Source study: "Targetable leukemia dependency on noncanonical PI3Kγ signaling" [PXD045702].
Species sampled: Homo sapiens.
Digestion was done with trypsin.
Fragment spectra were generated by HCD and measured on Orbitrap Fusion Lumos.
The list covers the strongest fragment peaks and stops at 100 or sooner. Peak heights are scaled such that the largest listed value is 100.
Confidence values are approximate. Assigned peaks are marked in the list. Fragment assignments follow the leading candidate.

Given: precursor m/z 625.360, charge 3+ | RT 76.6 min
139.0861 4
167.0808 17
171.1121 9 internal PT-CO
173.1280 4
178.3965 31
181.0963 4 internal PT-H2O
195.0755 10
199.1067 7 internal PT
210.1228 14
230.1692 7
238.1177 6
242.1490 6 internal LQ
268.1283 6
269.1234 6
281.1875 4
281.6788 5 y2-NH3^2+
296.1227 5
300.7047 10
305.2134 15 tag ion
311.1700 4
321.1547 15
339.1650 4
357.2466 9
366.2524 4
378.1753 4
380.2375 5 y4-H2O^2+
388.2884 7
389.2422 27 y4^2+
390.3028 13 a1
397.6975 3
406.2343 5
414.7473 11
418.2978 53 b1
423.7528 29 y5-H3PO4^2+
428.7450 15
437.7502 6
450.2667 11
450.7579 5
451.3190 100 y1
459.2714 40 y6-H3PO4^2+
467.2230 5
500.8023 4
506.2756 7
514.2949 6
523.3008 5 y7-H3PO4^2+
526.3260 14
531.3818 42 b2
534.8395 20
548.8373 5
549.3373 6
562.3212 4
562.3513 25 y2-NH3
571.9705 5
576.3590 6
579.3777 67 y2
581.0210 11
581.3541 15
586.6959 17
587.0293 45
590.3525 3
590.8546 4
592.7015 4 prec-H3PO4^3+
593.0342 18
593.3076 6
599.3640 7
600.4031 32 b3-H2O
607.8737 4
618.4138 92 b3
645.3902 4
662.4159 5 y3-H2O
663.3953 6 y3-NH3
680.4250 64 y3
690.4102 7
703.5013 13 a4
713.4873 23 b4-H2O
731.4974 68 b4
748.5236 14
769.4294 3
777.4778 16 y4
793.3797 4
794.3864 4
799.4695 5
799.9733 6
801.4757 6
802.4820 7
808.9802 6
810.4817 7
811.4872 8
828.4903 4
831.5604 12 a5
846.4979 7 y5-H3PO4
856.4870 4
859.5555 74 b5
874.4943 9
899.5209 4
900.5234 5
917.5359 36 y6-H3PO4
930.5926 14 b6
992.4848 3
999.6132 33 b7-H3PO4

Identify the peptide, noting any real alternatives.
[TMTpro]-ILSLQAS[Phospho]PTQK[TMTpro] (secure)

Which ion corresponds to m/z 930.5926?
m/z 930.5926 is b6: the first 6 residues (ILSLQA), charge 1+.

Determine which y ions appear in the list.
y1, y2, y3 and y4.

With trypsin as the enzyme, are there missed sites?
There are none.